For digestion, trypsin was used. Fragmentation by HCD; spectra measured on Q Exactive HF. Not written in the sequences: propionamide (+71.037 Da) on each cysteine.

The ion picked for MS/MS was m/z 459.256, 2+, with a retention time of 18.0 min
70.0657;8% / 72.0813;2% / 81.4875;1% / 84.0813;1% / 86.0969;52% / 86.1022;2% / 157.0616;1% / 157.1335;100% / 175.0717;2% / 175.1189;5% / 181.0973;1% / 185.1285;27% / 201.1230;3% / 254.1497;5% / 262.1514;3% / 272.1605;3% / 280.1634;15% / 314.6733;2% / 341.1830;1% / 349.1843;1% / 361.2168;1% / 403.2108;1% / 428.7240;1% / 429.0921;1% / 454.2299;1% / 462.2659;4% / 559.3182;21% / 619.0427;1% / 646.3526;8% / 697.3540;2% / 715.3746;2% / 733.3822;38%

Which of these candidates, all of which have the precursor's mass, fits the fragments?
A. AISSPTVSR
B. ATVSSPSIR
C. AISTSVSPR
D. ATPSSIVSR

Choice A (AISSPTVSR). b and y ions matched to peaks: 10 for A, 5 for B, 6 for C and 3 for D.

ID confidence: secure, 99%
Matched peaks: 175.12 y(1), 262.15 y(2), 361.22 y(3), 462.27 y(4), 559.32 y(5), 280.16 y(5)²⁺, 646.35 y(6), 733.38 y(7), 185.13 b(2), 272.16 b(3), 314.67 y(6)-H2O²⁺, 715.37 y(7)-H2O, 254.15 b(3)-H2O, 341.18 b(4)-H2O, 157.13 a(2), 157.06 internal-SS-H2O, 175.07 internal-SS, 201.12 internal-IS, 70.07 imm(P), 72.08 imm(V), 86.10 imm(L/I)